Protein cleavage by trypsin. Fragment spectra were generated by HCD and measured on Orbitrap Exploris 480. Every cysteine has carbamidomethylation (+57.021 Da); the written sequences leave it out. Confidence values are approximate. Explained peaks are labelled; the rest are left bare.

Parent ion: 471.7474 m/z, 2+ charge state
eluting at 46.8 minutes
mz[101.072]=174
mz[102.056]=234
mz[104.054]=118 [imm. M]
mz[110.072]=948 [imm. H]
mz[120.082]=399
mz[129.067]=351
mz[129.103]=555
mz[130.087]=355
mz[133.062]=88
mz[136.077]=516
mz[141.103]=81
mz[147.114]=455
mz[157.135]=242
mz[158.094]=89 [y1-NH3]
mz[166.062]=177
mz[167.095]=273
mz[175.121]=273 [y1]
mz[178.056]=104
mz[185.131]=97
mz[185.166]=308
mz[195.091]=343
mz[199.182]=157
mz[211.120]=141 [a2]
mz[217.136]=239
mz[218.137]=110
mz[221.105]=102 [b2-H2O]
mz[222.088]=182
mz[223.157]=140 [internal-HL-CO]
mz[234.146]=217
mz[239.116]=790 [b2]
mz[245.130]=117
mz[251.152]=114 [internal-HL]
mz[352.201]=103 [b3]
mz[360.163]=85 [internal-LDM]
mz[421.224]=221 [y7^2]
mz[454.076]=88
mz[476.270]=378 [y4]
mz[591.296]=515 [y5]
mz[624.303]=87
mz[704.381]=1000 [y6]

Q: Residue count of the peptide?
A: Number of residues: 8.

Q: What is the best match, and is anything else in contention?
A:
* THLDMIGR, 99%

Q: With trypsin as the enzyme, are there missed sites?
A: Count: 0.

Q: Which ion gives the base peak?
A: You are looking at y6 at m/z 704.381, which corresponds to the last 6 residues (LDMIGR), charge 1+.

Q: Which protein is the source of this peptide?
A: Myofilin variant A (778476, A0A8R2C704), residues 4 to 11.